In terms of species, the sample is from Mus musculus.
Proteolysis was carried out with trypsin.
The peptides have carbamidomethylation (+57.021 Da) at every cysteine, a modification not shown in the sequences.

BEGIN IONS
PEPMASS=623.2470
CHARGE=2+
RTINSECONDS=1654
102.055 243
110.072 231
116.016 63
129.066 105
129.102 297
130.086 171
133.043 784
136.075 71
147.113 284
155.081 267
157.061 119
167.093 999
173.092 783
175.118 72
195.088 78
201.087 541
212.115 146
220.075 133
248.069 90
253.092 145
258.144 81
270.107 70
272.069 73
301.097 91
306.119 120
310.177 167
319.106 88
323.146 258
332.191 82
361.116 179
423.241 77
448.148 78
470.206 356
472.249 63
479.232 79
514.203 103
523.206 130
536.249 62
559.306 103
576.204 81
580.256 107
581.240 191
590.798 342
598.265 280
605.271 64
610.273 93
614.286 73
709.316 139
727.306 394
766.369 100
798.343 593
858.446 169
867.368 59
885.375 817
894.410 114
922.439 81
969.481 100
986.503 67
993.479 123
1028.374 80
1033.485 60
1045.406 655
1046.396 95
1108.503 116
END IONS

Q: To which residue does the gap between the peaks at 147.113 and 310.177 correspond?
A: Subtraction gives 163.064, which matches the residue mass of tyrosine (Y) (163.063).

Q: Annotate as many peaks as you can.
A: 885.375 = y7; 133.043 = imm(C(cam)); 173.092 = a2; 1045.406 = y8; 798.343 = y6; 201.087 = b2; 727.306 = y5; 470.206 = y3; 129.102 = y1-H2O; 147.113 = y1; 598.265 = y4; 102.055 = imm(E); 581.240 = y4-NH3; 361.116 = b3; 130.086 = y1-NH3; 310.177 = y2; 220.075 = internal CS-CO; 523.206 = y8++; 580.256 = y4-H2O; 514.203 = y8-H2O++; 301.097 = internal CSA-H2O; 248.069 = internal CS; 319.106 = internal CSA; 1028.374 = y8-NH3; 448.148 = b4; 136.075 = imm(Y); 867.368 = y7-H2O

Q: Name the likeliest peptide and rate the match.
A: AECSAEQCYK 99%

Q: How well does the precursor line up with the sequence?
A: Calculation gives m/z 623.2474, hence an error of -0.6 ppm.